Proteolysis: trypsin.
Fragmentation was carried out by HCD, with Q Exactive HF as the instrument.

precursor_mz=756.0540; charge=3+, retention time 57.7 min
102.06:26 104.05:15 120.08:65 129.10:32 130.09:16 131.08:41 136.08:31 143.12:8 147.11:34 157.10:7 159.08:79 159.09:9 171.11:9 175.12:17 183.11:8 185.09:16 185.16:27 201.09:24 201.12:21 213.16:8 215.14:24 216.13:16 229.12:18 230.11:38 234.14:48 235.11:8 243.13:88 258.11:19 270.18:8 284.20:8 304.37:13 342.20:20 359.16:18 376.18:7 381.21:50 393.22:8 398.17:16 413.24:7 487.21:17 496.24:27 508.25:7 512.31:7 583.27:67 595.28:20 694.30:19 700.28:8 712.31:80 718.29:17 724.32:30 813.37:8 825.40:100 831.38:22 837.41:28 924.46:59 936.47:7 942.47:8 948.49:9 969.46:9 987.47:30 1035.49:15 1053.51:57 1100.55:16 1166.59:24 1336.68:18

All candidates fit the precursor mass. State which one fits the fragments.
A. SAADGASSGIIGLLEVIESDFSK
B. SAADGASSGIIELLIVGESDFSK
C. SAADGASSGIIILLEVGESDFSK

A (SAADGASSGIIGLLEVIESDFSK).

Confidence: 0.99
Peak assignments: 147.11 = y1, 234.14 = y2, 381.21 = y3, 496.24 = y4, 583.27 = y5, 712.31 = y6, 825.40 = y7, 924.46 = y8, 1053.51 = y9, 1166.59 = y10, 1336.68 = y12, 159.08 = b2, 230.11 = b3, 987.47 = b12, 1100.55 = b13, 129.10 = y1-H2O, 130.09 = y1-NH3, 216.13 = y2-H2O, 694.30 = y6-H2O, 1035.49 = y9-H2O, 969.46 = b12-H2O, 131.08 = a2, 143.12 = internal-GI-CO, 171.11 = internal-GI, 185.16 = internal-VI-CO, 201.12 = internal-EV-CO, 213.16 = internal-VI, 215.14 = internal-LE-CO, 229.12 = internal-EV, 235.11 = internal-FS, 243.13 = internal-LE, 258.11 = internal-AAD, 284.20 = internal-GII, 342.20 = internal-LEV, 102.06 = imm E, 120.08 = imm F